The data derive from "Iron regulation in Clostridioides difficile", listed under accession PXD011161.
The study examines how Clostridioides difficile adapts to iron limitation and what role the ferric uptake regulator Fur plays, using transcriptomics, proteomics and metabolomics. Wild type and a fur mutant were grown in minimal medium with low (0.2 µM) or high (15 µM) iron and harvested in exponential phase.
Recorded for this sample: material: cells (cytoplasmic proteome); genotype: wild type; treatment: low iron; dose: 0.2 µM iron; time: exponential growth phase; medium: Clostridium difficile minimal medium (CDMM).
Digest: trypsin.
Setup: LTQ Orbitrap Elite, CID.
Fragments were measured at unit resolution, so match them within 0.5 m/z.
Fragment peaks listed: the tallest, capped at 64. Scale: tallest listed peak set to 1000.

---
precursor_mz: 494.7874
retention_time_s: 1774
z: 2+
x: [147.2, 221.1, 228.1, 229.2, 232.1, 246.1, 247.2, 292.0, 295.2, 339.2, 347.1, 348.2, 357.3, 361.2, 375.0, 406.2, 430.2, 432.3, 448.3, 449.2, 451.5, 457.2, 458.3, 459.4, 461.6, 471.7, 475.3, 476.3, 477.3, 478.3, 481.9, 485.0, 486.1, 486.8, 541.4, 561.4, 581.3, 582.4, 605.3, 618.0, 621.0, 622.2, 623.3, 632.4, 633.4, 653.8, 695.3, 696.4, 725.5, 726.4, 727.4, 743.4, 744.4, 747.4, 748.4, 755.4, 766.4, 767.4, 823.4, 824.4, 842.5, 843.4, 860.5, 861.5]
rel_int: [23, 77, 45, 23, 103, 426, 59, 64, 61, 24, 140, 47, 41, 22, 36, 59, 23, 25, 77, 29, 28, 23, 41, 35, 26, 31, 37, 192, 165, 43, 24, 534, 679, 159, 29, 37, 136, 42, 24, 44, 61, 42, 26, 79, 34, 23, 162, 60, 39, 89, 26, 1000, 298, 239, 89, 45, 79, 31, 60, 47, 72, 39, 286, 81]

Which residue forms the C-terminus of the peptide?
Lysine, K.

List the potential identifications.
* KLDAISDVK (99%)

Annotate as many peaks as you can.
147.2 [y1], 246.1 [y2], 361.2 [y3], 448.3 [y4], 561.4 [y5], 632.4 [y6], 747.4 [y7], 860.5 [y8], 357.3 [b3], 541.4 [b5], 743.4 [b7], 339.2 [b3-18], 725.5 [b7-18], 726.4 [b7-17], 486.1 [precursor-18^2], 449.2 [y4 13C], 633.4 [y6 13C], 727.4 [b7-17 13C], 744.4 [b7 13C], 748.4 [y7 13C], 861.5 [y8 13C]

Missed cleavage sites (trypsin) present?
Yes, 1: after K1.

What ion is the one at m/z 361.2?
The ion y3 accounts for m/z 361.2: the last 3 residues (DVK), charge 1+.

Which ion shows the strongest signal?
m/z: 743.4 | Ion: b7 | Description: the first 7 residues (KLDAISD), charge 1+

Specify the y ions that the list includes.
y1, y2, y3, y4, y5, y6, y7 and y8.